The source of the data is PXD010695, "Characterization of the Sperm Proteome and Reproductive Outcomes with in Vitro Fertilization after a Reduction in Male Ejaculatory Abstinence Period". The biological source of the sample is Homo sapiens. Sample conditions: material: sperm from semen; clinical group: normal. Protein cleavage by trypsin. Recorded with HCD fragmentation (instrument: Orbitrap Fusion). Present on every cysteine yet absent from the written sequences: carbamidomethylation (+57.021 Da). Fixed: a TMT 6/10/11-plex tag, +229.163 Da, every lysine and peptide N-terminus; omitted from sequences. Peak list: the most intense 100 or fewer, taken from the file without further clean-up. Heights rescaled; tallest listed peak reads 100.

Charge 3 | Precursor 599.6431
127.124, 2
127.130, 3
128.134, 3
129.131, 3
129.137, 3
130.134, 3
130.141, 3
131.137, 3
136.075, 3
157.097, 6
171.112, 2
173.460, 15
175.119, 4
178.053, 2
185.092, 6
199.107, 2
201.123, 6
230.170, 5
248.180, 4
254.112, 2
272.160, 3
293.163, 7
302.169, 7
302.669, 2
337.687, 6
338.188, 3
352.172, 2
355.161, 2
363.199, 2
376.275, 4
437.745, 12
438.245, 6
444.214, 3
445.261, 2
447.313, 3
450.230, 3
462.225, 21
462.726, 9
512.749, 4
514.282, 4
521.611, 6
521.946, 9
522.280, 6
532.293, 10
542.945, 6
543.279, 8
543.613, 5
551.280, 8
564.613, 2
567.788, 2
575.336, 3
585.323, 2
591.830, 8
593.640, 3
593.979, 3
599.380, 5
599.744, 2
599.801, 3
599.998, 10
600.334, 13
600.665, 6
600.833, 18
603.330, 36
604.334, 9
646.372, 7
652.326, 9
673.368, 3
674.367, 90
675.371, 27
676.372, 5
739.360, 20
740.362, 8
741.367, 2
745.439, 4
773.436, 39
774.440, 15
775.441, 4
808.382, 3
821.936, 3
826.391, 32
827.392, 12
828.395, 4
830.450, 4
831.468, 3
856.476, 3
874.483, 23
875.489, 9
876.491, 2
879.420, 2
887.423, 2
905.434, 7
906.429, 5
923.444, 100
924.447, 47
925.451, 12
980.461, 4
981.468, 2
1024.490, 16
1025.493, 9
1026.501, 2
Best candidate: SQSAAVTPSSTTSSTR (prob. 99%)
Modified residues: only the fixed ones
Chemical formula: C69[13C]4H126N21[15N]O30
Precursor error: -2.2 ppm
Matched intensity: 76%
Bond coverage: 13 of 15
Species: Homo sapiens
Peaks accounted for: 923.444 = y9 | 674.367 = b5 | 924.447 = y9 isotope | 773.436 = b6 | 603.330 = b4 | 826.391 = y8 | 675.371 = b5 isotope | 874.483 = b7 | 462.225 = y9 2+ | 739.360 = y7 | 1024.490 = y10 | 774.440 = b6 isotope | 827.392 = y8 isotope | 925.451 = y9 2nd isotope | 532.293 = b3 | 462.726 = y9 2+ isotope | 875.489 = b7 isotope | 604.334 = b4 isotope | 1025.493 = y10 isotope | 652.326 = y6 | 551.280 = y5 | 740.362 = y7 isotope | 905.434 = y9-H2O | 646.372 = a5 | 157.097 = PS-CO internal | 201.123 = VT internal | 185.092 = PS internal | 230.170 = intact tag | 676.372 = b5 2nd isotope | 906.429 = y9-H2O isotope | 514.282 = b3-H2O | 175.119 = y1 | 512.749 = y10 2+ | 775.441 = b6 2nd isotope | 745.439 = a6 | 828.395 = y8 2nd isotope | 593.640 = precursor-H2O 3+ | 128.134 = reporter | 450.230 = y4 | 131.137 = reporter | 129.131 = reporter | 575.336 = a4 | 127.130 = reporter | 130.141 = reporter | 808.382 = y8-H2O | 856.476 = b7-H2O | 130.134 = reporter | 129.137 = reporter | 593.979 = precursor-H2O 3+ isotope | 272.160 = AVT internal | 445.261 = b2 | 171.112 = AV internal | 127.124 = reporter | 199.107 = TP internal | 585.323 = b4-H2O | 363.199 = y3 | 876.491 = b7 2nd isotope | 741.367 = y7 2nd isotope | 1026.501 = y10 2nd isotope